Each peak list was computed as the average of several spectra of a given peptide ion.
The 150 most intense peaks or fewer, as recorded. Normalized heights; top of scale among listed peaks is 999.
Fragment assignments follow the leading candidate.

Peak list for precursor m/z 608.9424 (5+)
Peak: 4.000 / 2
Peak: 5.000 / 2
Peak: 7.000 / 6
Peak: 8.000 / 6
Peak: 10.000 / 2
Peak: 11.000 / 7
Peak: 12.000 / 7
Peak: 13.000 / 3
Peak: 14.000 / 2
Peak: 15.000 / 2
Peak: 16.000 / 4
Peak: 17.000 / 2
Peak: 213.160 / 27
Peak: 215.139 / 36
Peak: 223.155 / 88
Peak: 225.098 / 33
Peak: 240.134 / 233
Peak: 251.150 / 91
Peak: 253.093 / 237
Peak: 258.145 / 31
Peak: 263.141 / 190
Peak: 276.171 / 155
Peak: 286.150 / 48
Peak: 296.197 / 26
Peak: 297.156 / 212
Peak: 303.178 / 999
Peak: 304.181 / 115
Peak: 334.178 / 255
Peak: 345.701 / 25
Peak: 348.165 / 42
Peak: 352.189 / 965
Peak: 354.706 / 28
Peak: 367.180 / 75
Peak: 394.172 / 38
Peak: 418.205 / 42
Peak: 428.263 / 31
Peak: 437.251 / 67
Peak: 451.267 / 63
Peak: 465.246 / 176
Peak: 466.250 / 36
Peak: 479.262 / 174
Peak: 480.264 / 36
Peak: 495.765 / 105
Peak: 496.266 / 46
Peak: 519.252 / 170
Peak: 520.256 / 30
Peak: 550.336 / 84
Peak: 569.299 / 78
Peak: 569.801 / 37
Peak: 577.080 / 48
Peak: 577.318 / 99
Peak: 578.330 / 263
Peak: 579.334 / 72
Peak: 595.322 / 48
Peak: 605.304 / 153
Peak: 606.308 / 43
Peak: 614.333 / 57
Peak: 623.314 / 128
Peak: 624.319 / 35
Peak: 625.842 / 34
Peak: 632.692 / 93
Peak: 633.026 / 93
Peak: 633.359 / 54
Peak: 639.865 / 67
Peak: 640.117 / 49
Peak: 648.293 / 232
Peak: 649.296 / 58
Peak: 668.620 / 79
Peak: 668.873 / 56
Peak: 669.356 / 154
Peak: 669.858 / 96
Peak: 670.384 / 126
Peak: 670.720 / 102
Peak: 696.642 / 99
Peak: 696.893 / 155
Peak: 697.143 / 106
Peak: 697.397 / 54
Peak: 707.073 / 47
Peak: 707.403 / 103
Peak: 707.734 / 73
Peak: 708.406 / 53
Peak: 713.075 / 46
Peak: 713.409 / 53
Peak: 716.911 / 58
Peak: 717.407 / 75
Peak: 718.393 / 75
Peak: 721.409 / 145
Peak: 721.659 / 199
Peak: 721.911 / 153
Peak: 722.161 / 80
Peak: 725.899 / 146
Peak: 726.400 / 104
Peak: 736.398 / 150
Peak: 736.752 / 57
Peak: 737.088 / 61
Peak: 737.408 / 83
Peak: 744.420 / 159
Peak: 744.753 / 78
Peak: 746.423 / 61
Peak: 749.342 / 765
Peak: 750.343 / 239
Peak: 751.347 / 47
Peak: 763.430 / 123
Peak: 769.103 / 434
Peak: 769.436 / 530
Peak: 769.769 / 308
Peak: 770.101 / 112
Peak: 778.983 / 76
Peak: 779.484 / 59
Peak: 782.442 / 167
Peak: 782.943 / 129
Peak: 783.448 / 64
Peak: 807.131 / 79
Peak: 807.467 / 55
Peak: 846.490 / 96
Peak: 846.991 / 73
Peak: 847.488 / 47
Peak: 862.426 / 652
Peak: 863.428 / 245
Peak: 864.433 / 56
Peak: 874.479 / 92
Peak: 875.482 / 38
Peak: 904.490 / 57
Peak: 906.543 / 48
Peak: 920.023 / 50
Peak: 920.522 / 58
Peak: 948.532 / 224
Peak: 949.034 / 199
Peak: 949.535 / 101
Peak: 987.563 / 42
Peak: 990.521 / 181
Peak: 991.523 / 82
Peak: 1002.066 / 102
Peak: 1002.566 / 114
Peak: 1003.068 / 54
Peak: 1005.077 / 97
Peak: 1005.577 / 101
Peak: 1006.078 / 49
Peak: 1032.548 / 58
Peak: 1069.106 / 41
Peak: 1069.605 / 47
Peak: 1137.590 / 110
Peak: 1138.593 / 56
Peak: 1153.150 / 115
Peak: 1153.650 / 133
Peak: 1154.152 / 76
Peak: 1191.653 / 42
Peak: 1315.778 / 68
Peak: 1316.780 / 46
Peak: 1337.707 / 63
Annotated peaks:
y2 +QR 303.178
y3 +D 418.205
y4 +T 519.252
y5 +E 648.293
y6 +T 749.342
y7 +L 862.426
y8 +K 990.521
y8^2+ 495.765
y9 +F 1137.590
y9^2+ 569.299
y10^2+ +L 625.842
y11 +S 1337.707
y11^2+ 669.356
y12^2+ +L 725.899
y13^2+ +L 782.442
y14^2+ +K 846.490
y15^2+ +F 920.023
y16^2+ +G 948.532
y16^3+ 632.692
y17^2+ +I 1005.077
y17^3+ 670.384
y18^2+ +Q 1069.106
y18^3+ 713.075
y19^3+ +A 736.752
y20^2+ +P 1153.150
y20^3+ 769.103
b3 +GTV 258.145
b6 +IDH 623.314
b7 +I 736.398
b9 +PA 904.490
b10 +Q 1032.548
y2-NH3 286.150
b3-H2O 240.134
b6-H2O 605.304
b7-H2O 718.393
a6 595.322
a7 708.406
int. VI 213.160
int. LT 215.139
int. HI-CO 223.155
int. DH-CO 225.098
int. HI 251.150
int. DH 253.093
int. FK 276.171
int. PAQ 297.156
int. VIDH 465.246
int. IDHI 479.262
int. PAQIGF 614.333
y2 13C 304.181
int. VIDH 13C 466.250
int. IDHI 13C 480.264
y8^2+ 13C 496.266
y4 13C 520.256
y9^2+ 13C 569.801
b6-H2O 13C 606.308
b6 13C 624.319
y16^3+ 13C 633.026
y16^3+ 13C2 633.359
y5 13C 649.296
y11^2+ 13C 669.858
y17^3+ 13C 670.720
y18^3+ 13C 713.409
y12^2+ 13C 726.400
y19^3+ 13C 737.088
b7 13C 737.408
y6 13C 750.343
y6 13C2 751.347
y20^3+ 13C 769.436
y20^3+ 13C2 769.769
y20^3+ 13C3 770.101
y13^2+ 13C 782.943
y13^2+ 13C2 783.448
y14^2+ 13C 846.991
y14^2+ 13C2 847.488
y7 13C 863.428
y7 13C2 864.433
y15^2+ 13C 920.522
y16^2+ 13C 949.034
y16^2+ 13C2 949.535
y8 13C 991.523
y17^2+ 13C 1005.577
y17^2+ 13C2 1006.078
y18^2+ 13C 1069.605
y9 13C 1138.593
y20^2+ 13C 1153.650
y20^2+ 13C2 1154.152
Sequence: GTVIDHIPAQIGFKLLSLFKLTETDQR (99%)
Formula: C139H226N36O40
Backbone bonds with an ion: 21 of 26
Taxon: Escherichia coli
Order not shown by the fragments: G1-V3, I4-H6, Q26-R27

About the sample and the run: Sample source (organism): Escherichia coli. Fragmentation type: HCD.